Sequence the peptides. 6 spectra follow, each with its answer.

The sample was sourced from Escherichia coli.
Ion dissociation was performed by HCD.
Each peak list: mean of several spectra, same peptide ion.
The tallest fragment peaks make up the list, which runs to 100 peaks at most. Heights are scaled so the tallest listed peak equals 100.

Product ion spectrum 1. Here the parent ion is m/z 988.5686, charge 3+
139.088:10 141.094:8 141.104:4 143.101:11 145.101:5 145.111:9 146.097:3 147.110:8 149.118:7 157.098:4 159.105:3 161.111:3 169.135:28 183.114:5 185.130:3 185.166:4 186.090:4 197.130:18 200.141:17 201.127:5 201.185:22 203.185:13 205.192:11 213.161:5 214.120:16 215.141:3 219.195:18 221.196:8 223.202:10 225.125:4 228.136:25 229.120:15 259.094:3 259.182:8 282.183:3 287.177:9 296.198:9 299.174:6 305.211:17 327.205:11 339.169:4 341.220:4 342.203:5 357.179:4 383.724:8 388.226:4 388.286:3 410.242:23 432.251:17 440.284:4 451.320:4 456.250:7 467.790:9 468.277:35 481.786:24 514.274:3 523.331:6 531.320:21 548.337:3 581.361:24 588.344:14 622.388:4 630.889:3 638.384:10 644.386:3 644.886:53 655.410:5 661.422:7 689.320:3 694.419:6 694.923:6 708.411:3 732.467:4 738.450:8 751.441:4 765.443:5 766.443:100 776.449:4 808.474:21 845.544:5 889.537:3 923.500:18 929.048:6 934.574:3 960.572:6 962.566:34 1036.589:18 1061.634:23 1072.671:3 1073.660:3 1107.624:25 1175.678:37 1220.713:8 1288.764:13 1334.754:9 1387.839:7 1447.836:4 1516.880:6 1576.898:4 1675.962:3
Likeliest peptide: (+304.21)-YIGQPVVNIVELNLALDK(+304.21)LDE (0.99)
Modified residues: an iTRAQ 8-plex tag on the N-terminus and an iTRAQ 8-plex tag on K18; Theoretical neutral mass: 2962.6840 Da; Explained intensity: 48%; Protein's organism: Escherichia coli
Marked peaks: 296.198: internal PVV | 299.174: internal IGQ | 305.211: tag ion | 327.205: internal VNI | 339.169: internal ELN-H2O | 341.220: internal LNL | 342.203: internal IVE | 357.179: internal ELN | 410.242: internal PVVN | 440.284: a_1+ | 456.250: internal NIVE | 468.277: b_1+ | 523.331: internal PVVNI | 581.361: b_2+ | 622.388: internal PVVNIV | 638.384: b_3+ | 661.422: internal LDK(+304.21) | 732.467: internal ALDK(+304.21) | 738.450: a_4+ | 766.443: b_4+ | 776.449: internal DK(+304.21)LD | 808.474: y_4+ | 923.500: y_5+ | 934.574: a_6+ | 962.566: b_6+ | 1036.589: y_6+ | 1061.634: b_7+ | 1107.624: y_7+ | 1175.678: b_8+ | 1220.713: y_8+ | 1288.764: b_9+ | 1334.754: y_9+ | 1387.839: b_10+ | 1447.836: y_10+ | 1516.880: b_11+ | 1675.962: y_12+

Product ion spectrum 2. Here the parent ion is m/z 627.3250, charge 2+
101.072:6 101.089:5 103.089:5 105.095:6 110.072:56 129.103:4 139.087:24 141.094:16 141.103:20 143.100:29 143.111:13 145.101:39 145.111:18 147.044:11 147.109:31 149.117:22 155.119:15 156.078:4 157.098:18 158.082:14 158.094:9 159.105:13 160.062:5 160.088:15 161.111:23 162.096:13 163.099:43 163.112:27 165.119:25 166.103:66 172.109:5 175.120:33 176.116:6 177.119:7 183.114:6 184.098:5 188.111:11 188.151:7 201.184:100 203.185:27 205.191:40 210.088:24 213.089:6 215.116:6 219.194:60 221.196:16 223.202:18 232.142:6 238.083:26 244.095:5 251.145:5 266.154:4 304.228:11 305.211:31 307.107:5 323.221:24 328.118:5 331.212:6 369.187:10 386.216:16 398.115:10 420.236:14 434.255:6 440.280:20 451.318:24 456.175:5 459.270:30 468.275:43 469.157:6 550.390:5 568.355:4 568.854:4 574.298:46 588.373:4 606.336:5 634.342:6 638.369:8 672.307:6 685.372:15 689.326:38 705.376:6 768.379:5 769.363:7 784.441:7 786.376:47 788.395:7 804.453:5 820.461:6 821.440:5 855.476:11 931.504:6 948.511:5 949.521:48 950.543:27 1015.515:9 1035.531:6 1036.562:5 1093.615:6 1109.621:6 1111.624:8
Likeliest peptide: (+304.21)-YPN(+0.98)DQVGR (0.99)
Modified residues: an iTRAQ 8-plex tag on the N-terminus and deamidation on N3; Theoretical neutral mass: 1252.6355 Da; Explained intensity: 20%; Protein's organism: Escherichia coli
Marked peaks: 101.072: imm. Q | 158.094: y_1-NH3+ | 175.120: y_1+ | 215.116: y_2-NH3+ | 232.142: y_2+ | 305.211: tag ion | 331.212: y_3+ | 440.280: a_1+ | 459.270: y_4+ | 468.275: b_1+ | 574.298: y_5+ | 672.307: y_6-NH3+ | 689.326: y_6+ | 786.376: y_7+

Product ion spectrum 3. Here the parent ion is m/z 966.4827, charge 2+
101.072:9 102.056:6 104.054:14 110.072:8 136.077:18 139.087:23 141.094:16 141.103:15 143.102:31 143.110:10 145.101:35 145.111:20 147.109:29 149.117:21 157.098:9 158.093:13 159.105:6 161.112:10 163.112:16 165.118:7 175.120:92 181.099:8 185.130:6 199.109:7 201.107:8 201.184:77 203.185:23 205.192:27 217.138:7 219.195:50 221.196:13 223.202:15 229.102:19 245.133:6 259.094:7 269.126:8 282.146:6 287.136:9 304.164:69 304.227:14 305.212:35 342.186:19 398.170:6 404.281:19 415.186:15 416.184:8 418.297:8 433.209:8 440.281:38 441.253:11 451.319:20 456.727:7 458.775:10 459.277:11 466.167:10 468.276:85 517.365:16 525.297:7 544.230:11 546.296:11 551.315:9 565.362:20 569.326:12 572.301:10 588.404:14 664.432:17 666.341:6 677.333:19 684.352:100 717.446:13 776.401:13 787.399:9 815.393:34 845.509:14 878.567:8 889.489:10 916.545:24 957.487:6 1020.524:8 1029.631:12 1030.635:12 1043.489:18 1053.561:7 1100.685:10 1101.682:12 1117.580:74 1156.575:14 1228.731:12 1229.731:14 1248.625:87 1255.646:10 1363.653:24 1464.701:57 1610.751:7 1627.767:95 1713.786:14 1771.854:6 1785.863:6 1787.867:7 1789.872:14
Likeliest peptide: (+304.21)-YTDMPMLVMLEER (0.99)
Modified residues: an iTRAQ 8-plex tag on the N-terminus; Theoretical neutral mass: 1930.9509 Da; Explained intensity: 50%; Protein's organism: Escherichia coli
Marked peaks: 102.056: imm. E | 104.054: imm. M | 136.077: imm. Y | 158.093: y_1-NH3+ | 175.120: y_1+ | 201.107: internal MP-CO | 217.138: internal ML-CO | 229.102: internal MP | 245.133: internal ML | 259.094: internal EE | 287.136: y_2-NH3+ | 304.164: y_2+ | 305.212: tag ion | 342.186: internal PML | 416.184: y_3-NH3+ | 433.209: y_3+ | 440.281: a_1+ | 441.253: internal PMLV | 468.276: b_1+ | 546.296: y_4+ | 551.315: b_2-H2O+ | 569.326: b_2+ | 572.301: internal PMLVM | 666.341: b_3-H2O+ | 677.333: y_5+ | 684.352: b_3+ | 776.401: y_6+ | 787.399: a_4+ | 815.393: b_4+ | 889.489: y_7+ | 957.487: parent-H2O++ | 1020.524: y_8+ | 1043.489: b_6+ | 1117.580: y_9+ | 1156.575: b_7+ | 1248.625: y_10+ | 1255.646: b_8+ | 1363.653: y_11+ | 1464.701: y_12+

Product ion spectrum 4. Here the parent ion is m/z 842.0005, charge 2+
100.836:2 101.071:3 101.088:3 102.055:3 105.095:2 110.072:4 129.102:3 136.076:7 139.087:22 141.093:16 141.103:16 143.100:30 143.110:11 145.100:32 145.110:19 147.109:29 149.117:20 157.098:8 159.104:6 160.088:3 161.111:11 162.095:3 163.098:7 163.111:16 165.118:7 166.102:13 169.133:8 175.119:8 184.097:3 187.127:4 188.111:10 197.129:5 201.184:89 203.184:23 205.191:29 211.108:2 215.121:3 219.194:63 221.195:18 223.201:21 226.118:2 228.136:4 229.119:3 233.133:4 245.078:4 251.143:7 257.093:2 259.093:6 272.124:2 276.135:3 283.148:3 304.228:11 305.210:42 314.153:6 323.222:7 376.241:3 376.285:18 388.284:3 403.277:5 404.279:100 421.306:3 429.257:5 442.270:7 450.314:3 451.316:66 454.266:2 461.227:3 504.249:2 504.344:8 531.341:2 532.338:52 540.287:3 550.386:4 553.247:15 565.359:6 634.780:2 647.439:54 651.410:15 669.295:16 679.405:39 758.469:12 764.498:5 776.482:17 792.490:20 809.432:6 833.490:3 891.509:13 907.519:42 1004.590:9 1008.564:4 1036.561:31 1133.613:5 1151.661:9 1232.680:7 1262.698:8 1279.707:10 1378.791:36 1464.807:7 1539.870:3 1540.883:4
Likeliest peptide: (+304.21)-VQFIDEPVK(+304.21) (0.99)
Modified residues: an iTRAQ 8-plex tag on the N-terminus and an iTRAQ 8-plex tag on K9; Theoretical neutral mass: 1681.9864 Da; Explained intensity: 44%; Protein's organism: Escherichia coli
Marked peaks: 101.071: imm. Q | 102.055: imm. E | 305.210: tag ion | 376.285: a_1+ | 404.279: b_1+ | 451.316: y_1+ | 504.249: internal QFID | 504.344: a_2+ | 532.338: b_2+ | 550.386: y_2+ | 647.439: y_3+ | 651.410: a_3+ | 679.405: b_3+ | 758.469: y_4-H2O+ | 764.498: a_4+ | 776.482: y_4+ | 792.490: b_4+ | 833.490: parent-NH3++ | 891.509: y_5+ | 907.519: b_5+ | 1004.590: y_6+ | 1008.564: a_6+ | 1036.561: b_6+ | 1133.613: b_7+ | 1151.661: y_7+ | 1232.680: b_8+ | 1262.698: y_8-NH3+ | 1279.707: y_8+

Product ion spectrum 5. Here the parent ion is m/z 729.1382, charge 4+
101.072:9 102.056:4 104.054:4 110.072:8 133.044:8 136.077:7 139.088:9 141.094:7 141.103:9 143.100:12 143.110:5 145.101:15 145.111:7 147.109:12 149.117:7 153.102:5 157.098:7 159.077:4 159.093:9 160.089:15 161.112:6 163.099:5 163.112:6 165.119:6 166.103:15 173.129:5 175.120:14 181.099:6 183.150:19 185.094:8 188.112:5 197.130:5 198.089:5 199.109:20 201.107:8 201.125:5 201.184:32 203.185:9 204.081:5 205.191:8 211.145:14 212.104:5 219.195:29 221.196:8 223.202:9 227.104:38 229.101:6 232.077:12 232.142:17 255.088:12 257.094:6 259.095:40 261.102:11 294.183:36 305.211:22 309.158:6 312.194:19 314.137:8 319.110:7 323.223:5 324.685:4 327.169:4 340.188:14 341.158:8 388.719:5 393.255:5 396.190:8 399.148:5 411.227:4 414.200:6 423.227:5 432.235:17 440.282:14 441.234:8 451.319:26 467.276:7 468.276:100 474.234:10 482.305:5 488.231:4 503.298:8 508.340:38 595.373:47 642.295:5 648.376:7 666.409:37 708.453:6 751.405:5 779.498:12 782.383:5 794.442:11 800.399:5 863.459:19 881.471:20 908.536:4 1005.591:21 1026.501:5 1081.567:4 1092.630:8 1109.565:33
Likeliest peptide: (+304.21)-YPTQSPMPLTVAC(+57.02)ASPELASGK(+304.21) (0.99)
Modified residues: an iTRAQ 8-plex tag on the N-terminus, carbamidomethylation on C13 and an iTRAQ 8-plex tag on K22; Theoretical neutral mass: 2912.5237 Da; Explained intensity: 47%; Protein's organism: Escherichia coli
Marked peaks: 101.072: imm. Q | 102.056: imm. E | 104.054: imm. M | 133.044: imm. C(cam) | 136.077: imm. Y | 294.183: internal PLT-H2O | 305.211: tag ion | 309.158: internal PTQ-H2O | 312.194: internal PLT | 314.137: internal SPE | 319.110: internal C(+57.02)AS | 327.169: internal PTQ | 340.188: internal PEL | 411.227: internal PELA | 414.200: internal PTQS | 440.282: a_1+ | 451.319: y_1+ | 468.276: b_1+ | 482.305: internal PLTVA | 503.298: y_7++ | 508.340: y_2+ | 595.373: y_3+ | 642.295: internal PTQSPM | 648.376: b_3-H2O+ | 666.409: y_4+ | 779.498: y_5+ | 794.442: b_4+ | 863.459: b_5-H2O+ | 881.471: b_5+ | 908.536: y_6+ | 1005.591: y_7+ | 1081.567: a_7+ | 1092.630: y_8+ | 1109.565: b_7+

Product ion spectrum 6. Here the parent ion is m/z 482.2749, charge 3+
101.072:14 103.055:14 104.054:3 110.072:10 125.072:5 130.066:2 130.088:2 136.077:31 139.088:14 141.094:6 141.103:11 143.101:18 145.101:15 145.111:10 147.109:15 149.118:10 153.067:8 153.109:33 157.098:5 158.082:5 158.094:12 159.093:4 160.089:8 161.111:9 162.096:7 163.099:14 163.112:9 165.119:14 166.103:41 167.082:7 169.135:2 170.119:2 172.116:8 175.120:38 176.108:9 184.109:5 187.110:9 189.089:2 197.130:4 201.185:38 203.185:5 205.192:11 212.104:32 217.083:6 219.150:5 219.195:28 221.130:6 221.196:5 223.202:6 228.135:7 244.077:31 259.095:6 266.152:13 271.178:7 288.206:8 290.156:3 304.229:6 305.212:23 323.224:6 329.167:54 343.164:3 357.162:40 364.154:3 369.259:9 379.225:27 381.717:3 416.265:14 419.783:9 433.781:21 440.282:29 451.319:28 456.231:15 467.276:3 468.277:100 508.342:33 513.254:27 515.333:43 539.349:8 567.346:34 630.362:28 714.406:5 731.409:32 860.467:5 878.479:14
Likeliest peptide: (+304.21)-YVFTDVQLR (0.99)
Modified residues: an iTRAQ 8-plex tag on the N-terminus; Theoretical neutral mass: 1443.8029 Da; Explained intensity: 35%; Protein's organism: Escherichia coli
Marked peaks: 101.072: imm. Q | 136.077: imm. Y | 158.094: y_1-NH3+ | 175.120: y_1+ | 271.178: y_2-NH3+ | 288.206: y_2+ | 305.212: tag ion | 343.164: internal DVQ | 364.154: internal FTD | 416.265: y_3+ | 440.282: a_1+ | 468.277: b_1+ | 515.333: y_4+ | 539.349: a_2+ | 567.346: b_2+ | 630.362: y_5+ | 731.409: y_6+ | 860.467: y_7-H2O+ | 878.479: y_7+